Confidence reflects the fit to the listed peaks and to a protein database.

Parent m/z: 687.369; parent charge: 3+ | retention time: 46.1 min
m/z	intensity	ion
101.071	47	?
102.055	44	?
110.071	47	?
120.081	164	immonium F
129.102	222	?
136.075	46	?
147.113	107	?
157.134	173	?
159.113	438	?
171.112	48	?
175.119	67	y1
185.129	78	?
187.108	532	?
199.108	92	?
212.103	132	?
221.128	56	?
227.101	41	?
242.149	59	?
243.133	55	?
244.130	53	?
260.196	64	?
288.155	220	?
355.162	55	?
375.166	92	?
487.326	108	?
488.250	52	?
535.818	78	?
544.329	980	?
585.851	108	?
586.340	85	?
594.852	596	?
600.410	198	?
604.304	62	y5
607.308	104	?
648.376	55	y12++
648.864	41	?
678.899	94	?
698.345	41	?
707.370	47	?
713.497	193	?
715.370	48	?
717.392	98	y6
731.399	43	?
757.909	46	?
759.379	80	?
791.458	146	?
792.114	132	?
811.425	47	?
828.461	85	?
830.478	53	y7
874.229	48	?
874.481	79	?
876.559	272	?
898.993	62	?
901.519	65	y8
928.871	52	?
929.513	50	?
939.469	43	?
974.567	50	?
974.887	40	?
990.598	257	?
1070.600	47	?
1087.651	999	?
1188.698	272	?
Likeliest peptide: MFSGTLGAPPTVAILDNLSR, 0.90
Backbone bonds with an ion: 6 of 19; From protein: Tetratricopeptide repeat protein (Amuc_0965, B2UQR2); Position in protein: 296-315; Stretches of unproven order: M1-A8, P9-V12, D16-S19
Probably mixed in: SVTPNYLLNLLK, 2+, precursor 687.90. Ions: y1 147.113, b2 187.108, y2 260.196, b3 288.155, y4 487.326, y5 600.410, y6 713.497, y7 876.559, y8 990.598, y9 1087.651, y10 1188.698

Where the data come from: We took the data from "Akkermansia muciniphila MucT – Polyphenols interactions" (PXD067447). organism=Akkermansia muciniphila ATCC BAA-835. The sample: strain: MucT (ATCC BAA-835); material: cells; medium: basal medium; treatment: vehicle control; time: 21 h. Digestion enzyme: trypsin. How were the spectra acquired? On Orbitrap Exploris 480, using HCD.